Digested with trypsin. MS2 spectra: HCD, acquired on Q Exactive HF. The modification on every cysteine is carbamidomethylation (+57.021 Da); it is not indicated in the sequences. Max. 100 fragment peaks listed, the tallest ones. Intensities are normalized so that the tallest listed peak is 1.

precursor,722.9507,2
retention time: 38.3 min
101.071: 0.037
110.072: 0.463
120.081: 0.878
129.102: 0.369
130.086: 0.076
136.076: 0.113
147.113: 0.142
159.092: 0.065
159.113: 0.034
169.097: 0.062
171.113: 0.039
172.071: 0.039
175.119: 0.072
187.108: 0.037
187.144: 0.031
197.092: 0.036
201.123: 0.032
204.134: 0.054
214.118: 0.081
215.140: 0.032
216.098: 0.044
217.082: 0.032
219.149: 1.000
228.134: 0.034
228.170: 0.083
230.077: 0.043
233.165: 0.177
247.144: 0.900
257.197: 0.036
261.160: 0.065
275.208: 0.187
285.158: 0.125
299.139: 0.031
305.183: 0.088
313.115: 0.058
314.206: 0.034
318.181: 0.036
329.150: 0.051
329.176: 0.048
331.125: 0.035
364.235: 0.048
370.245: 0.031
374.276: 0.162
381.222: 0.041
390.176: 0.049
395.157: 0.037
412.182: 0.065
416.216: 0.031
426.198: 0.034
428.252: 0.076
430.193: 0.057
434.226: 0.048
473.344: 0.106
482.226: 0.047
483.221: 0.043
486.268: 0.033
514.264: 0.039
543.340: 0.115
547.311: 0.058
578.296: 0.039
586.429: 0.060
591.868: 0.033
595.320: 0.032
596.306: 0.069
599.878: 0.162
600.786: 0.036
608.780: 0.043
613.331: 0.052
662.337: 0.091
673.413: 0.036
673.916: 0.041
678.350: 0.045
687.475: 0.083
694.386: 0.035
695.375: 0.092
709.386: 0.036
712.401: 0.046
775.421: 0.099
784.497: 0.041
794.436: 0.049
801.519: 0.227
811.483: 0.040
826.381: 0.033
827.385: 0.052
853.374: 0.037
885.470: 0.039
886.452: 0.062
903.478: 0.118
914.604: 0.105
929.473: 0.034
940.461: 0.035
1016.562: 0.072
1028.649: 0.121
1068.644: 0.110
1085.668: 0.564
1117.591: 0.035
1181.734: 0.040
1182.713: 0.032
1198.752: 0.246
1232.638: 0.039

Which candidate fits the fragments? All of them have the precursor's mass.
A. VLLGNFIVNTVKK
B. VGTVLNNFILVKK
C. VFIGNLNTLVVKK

Answer: C
The number of matched b and y ions is 5 for A, 4 for B and 15 for C.

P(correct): 99%
Matched peaks:
ion	m/z
a2	219.15
b2	247.14
imm F	120.08
y10	1085.67
y1-H2O	129.10
y11	1198.75
y7	801.52
y2	275.21
int(FI-CO)	233.17
y3	374.28
y11^2	599.88
y1	147.11
int(IGN)	285.16
y9	1028.65
y10^2	543.34
y10-NH3	1068.64
y4	473.34
y8	914.60
y6	687.48
int(VK)	228.17
int(NTLV)	428.25
y1-NH3	130.09
int(FI)	261.16
y5	586.43
int(NT)	216.10
y7-NH3	784.50
y12^2 isotope	673.92
y11-NH3	1181.73
int(GN)	172.07
b5-NH3	514.26
int(IG)	171.11
y2-H2O	257.20
int(FIG)	318.18
y12^2	673.41
int(NL)	228.13
int(TLV)	314.21
int(TL)	215.14
int(TL-CO)	187.14